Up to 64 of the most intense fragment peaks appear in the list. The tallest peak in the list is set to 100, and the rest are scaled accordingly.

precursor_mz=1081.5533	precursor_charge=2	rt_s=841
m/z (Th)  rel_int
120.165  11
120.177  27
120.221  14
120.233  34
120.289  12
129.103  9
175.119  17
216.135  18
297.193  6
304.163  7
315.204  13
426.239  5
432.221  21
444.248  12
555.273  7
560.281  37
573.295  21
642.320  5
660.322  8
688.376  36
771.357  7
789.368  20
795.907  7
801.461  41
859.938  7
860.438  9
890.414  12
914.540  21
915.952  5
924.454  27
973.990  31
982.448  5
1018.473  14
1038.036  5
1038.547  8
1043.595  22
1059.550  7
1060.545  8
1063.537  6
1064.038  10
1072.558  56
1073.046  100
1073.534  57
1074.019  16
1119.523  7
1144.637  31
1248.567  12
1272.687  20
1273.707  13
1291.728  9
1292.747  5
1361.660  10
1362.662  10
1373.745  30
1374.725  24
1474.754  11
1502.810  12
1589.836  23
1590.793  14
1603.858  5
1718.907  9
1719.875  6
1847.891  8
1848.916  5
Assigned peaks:
175.119,y1
216.135,b2
297.193,b3-H2O
304.163,y2
315.204,b3
426.239,b4-H2O
432.221,y3
444.248,b4
555.273,b5-H2O
560.281,y4
573.295,b5
642.320,b6-H2O
660.322,b6
688.376,y5
771.357,b7-H2O
789.368,b7
801.461,y6
859.938,y14^2
860.438,y14^2 iso1
890.414,b8
914.540,y7
915.952,y15-NH3^2
924.454,y15^2
973.990,y16^2
1018.473,b9
1038.036,y17^2
1038.547,y17^2 iso1
1043.595,y8
1072.558,prec-H2O^2
1073.046,prec-NH3^2
1119.523,b10
1144.637,y9
1248.567,b11
1272.687,y10
1361.660,b12
1362.662,b12 iso1
1373.745,y11
1474.754,b13
1589.836,y13
1847.891,y15
Rank 1: SKVEESETQTEILKQQER (very high)
Mods: none
Share of listed intensity explained: 70%
Cleavages seen: 17 of 17
Species: Methanococcus maripaludis
Precursor neutral mass: 2161.092 Da
Residues the ladder does not order: none

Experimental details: The study covers Nitratidesulfovibrio vulgaris str. Hildenborough and Methanococcus maripaludis S2. The sample: treatment: monoculture; material: whole cells; medium: CCMA medium, anaerobic, 37 °C; time: stationary phase. Proteins were digested with trypsin. How were the spectra acquired? On Orbitrap Exploris 480, using HCD.